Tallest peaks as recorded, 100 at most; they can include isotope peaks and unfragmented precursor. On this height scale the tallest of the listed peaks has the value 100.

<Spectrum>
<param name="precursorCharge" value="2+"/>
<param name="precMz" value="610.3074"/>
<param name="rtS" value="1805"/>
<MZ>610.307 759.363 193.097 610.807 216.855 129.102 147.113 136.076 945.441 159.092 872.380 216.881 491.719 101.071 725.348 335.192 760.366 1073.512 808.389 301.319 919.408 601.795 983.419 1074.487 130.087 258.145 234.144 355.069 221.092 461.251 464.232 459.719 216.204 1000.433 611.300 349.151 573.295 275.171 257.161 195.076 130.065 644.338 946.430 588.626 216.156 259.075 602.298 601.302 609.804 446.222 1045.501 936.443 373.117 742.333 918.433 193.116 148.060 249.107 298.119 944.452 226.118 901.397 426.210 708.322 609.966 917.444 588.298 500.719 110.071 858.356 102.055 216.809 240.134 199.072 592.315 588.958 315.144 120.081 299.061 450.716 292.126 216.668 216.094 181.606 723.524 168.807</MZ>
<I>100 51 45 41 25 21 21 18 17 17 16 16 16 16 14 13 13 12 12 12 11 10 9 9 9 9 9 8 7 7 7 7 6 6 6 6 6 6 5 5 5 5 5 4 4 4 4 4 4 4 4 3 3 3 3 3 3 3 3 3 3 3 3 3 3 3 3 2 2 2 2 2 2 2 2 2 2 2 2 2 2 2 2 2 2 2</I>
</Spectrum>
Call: RSLSEADWQK
Assignment confidence: high
Intensity explained: 48%
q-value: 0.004
Species: Mus musculus
Order not shown by the fragments: R1-E5
Identified fragments: 147.113 y1; 275.171 y2; 461.251 y3; 573.295 b5; 644.338 b6; 759.363 b7; 945.441 b8; 129.102 y1-H2O; 130.087 y1-NH3; 257.161 y2-H2O; 258.145 y2-NH3; 1045.501 y9-H2O; 742.333 b7-NH3; 917.444 a8; 601.302 parent-H2O(2+); 601.795 parent-NH3(2+); 610.307 parent(2+); 101.071 Q immonium; 102.055 E immonium; 159.092 W immonium; 602.298 parent-NH3(2+) isotope; 610.807 parent(2+) isotope; 760.366 b7 isotope

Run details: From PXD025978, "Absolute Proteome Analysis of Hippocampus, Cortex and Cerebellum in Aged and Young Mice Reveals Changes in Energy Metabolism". In terms of species, the sample is from Mus musculus. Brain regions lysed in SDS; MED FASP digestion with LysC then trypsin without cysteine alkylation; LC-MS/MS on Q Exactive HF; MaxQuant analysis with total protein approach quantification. Conditions of this sample: strain: C57BL/10J; extract: SDS lysate, MED FASP LysC and trypsin digest. Proteins were cut into peptides with trypsin. Note that the data were acquired on Q Exactive HF with HCD fragmentation.